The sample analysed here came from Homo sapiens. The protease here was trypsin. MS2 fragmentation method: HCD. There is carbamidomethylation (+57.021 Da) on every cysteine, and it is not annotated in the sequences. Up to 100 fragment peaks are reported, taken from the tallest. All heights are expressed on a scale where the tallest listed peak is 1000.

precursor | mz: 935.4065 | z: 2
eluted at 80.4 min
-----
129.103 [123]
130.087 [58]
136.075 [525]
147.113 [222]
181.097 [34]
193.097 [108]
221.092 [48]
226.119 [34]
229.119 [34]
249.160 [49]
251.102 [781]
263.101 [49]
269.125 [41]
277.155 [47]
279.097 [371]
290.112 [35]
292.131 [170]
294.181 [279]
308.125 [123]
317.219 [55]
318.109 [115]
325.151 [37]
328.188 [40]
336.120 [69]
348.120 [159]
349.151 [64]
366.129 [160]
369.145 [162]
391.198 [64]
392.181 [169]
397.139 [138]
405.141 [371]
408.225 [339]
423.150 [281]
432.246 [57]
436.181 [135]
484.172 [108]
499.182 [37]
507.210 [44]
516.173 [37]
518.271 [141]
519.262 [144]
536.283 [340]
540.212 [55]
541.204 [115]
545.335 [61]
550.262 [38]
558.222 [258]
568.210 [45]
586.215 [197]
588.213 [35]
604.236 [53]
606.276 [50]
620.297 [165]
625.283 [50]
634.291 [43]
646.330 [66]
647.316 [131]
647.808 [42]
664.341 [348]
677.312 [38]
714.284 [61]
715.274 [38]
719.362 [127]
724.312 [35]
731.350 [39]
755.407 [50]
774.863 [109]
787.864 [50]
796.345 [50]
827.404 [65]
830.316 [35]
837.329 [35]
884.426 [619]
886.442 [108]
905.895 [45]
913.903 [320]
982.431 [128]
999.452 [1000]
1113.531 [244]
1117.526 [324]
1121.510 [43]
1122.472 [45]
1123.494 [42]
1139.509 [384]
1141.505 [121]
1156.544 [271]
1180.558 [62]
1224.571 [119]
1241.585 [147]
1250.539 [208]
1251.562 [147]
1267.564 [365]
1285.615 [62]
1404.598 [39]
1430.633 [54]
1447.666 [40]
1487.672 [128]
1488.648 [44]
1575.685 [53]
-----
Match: DYSGYQR(+0.98)DGYQQNFK
Confidence: high
Close rivals: n/a
Modifications: citrullination on R7
Elemental formula: C82H112N22O29
Theoretical neutral mass: 1868.7966 Da
Error: +1.0 ppm
Bond coverage: 13 of 14
Taxon: Homo sapiens
Precursor neutral mass: 1868.798 Da
Order not shown by the fragments: D1-Y2
What each peak is:
| m/z | ion |
|---|---|
| 999.452 | y8 |
| 251.102 | a2 |
| 884.426 | y7 |
| 136.075 | imm. Y |
| 1139.509 | y9-NH3 |
| 279.097 | b2 |
| 405.141 | b4-H2O |
| 1267.564 | y10-NH3 |
| 664.341 | y5 |
| 536.283 | y4 |
| 408.225 | y3 |
| 423.150 | b4 |
| 294.181 | y2 |
| 1156.544 | y9 |
| 558.222 | a5 |
| 147.113 | y1 |
| 586.215 | b5 |
| 292.131 | int. YQ |
| 366.129 | b3 |
| 348.120 | b3-H2O |
| 519.262 | y4-NH3 |
| 518.271 | y4-H2O |
| 436.181 | b7(2+) |
| 647.316 | y5-NH3 |
| 982.431 | y8-NH3 |
| 308.125 | int. YSG |
| 129.103 | y1-H2O |
| 193.097 | int. GY-CO |
| 336.120 | int. DGY |
| 827.404 | y6 |
| 349.151 | int. GYQ |
| 391.198 | y3-NH3 |
| 130.087 | y1-NH3 |
| 1430.633 | y11-NH3 |
| 221.092 | int. GY |
| 277.155 | y2-NH3 |
| 568.210 | b5-H2O |
| 634.291 | y10-NH3(2+) |
| 1447.666 | y11 |
| 290.112 | int. YSG-H2O |